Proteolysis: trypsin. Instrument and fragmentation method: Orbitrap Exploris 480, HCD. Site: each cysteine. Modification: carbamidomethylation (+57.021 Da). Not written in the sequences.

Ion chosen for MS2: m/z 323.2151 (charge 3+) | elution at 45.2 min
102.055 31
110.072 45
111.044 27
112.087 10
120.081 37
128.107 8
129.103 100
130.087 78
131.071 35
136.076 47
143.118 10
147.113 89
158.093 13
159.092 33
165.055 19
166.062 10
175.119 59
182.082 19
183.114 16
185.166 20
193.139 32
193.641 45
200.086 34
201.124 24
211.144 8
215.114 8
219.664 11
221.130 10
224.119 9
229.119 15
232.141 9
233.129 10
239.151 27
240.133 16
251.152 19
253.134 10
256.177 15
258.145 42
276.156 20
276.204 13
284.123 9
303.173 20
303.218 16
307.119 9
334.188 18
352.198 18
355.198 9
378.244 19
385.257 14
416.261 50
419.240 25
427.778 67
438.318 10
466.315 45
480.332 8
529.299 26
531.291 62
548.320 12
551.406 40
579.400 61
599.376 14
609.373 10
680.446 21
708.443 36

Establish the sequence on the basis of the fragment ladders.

The precursor ion (m/z 323.2151, charge 3+) has a neutral mass of 966.623 Da.

Starting from water plus a proton (19.018), the y series reads from the C-terminus:
y1 147.113: +128.095 = K
y2 276.156: +129.043 = E
y(n) 599.376: +323.220 = a gap, not read here
Taking the last y ion from MH+ leaves 368.25 = a gap, not read here

b ladder, starting at 1.007 for a proton, read from the N-terminus:
b(n) 466.315: +465.308 = a gap, not read here
b(n) 579.400: +113.085 = L/I
Mass difference, last b ion to MH+ minus H2O: 370.22 = a gap, not read here

b 466.315 plus y 599.376 differs from the neutral mass plus two protons by 97.05 = P
b 579.400 plus y 276.156 differs from the neutral mass plus two protons by 113.08 = L/I

From these steps alone: (368.25 Da)PLLEK. Any L could be I.

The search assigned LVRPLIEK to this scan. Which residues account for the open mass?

368.25 Da is LVR, whose residues add up to 368.254.
Whole peptide: calculated 966.623 Da, measured 966.623.

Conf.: 99%
Fragment ions: 147.113 y(1), 276.156 y(2), 599.376 y(5), 378.244 y(6)^2+, 427.778 y(7)^2+, 466.315 b(4), 579.400 b(5), 129.103 y(1)-H2O, 130.087 y(1)-NH3, 258.145 y(2)-H2O, 185.166 a(2), 438.318 a(4), 551.406 a(5), 480.332 int(RPLI), 102.055 Imm-E, 112.087 Imm-R-NH3